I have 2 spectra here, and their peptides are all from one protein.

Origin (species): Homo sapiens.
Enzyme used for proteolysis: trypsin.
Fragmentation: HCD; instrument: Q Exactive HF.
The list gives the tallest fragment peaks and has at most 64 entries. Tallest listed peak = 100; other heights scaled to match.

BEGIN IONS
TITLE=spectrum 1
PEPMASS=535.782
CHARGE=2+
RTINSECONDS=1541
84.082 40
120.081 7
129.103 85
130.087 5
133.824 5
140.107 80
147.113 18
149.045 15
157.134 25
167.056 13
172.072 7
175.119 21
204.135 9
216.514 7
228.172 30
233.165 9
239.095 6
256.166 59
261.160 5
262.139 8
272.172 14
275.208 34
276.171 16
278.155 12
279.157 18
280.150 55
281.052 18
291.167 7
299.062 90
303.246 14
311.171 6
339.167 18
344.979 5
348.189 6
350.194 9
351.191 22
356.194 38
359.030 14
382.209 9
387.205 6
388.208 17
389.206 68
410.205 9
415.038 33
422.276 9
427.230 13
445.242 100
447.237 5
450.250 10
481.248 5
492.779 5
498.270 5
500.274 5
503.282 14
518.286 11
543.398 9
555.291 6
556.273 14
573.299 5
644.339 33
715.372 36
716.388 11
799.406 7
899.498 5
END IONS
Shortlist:
#1 GNK[Propionyl]AAQPGSGK (prob. 90%)
Peak assignments: 84.08 is imm. K-NH3, 129.10 is y1-H2O, 130.09 is y1-NH3, 147.11 is y1, 172.07 is b2, 204.14 is y2, 291.17 is y3, 339.17 is b3-NH3, 348.19 is y4, 356.19 is b3, 410.21 is b4-NH3, 427.23 is b4, 445.24 is y5, 450.25 is y9^2, 498.27 is b5, 555.29 is y6-H2O, 556.27 is y6-NH3, 573.30 is y6, 644.34 is y7, 715.37 is y8, 899.50 is y9

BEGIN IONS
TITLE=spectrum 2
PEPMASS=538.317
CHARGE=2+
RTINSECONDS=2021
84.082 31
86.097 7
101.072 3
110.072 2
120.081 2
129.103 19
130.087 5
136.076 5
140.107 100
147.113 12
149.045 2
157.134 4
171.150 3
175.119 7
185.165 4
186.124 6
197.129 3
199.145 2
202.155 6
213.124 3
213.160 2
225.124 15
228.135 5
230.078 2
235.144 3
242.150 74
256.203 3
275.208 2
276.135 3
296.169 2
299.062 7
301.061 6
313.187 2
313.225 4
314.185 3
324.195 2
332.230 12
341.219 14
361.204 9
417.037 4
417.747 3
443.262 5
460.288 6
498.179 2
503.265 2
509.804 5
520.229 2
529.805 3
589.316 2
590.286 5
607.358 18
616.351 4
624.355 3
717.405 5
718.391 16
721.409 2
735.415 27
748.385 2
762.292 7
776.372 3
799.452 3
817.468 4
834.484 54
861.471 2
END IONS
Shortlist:
#1 GK[Propionyl]VQFQGKK (prob. 90%)
Peak assignments: 84.08 is imm. K-NH3, 101.07 is imm. Q, 120.08 is imm. F, 129.10 is y1-H2O, 130.09 is y1-NH3, 147.11 is y1, 186.12 is internal-GK, 225.12 is b2-NH3, 228.14 is internal-VQ, 235.14 is b4^2, 242.15 is b2, 275.21 is y2, 276.14 is internal-QF, 313.23 is a3, 314.19 is internal-QGK, 324.20 is b3-NH3, 332.23 is y3, 341.22 is b3, 417.75 is y7^2, 443.26 is y4-NH3, 460.29 is y4, 503.27 is internal-VQFQ, 509.80 is y8^2, 529.81 is precursor-NH3^2, 607.36 is y5, 616.35 is b5, 718.39 is y6-NH3, 735.42 is y6, 834.48 is y7

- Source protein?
  Lupus La protein (SSB, P05455).

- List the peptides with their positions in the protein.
  GNKAAQPGSGK (342-352), GKVQFQGKK (353-361).

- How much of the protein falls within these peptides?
  Residue count: 20 covered of 408 total (5%).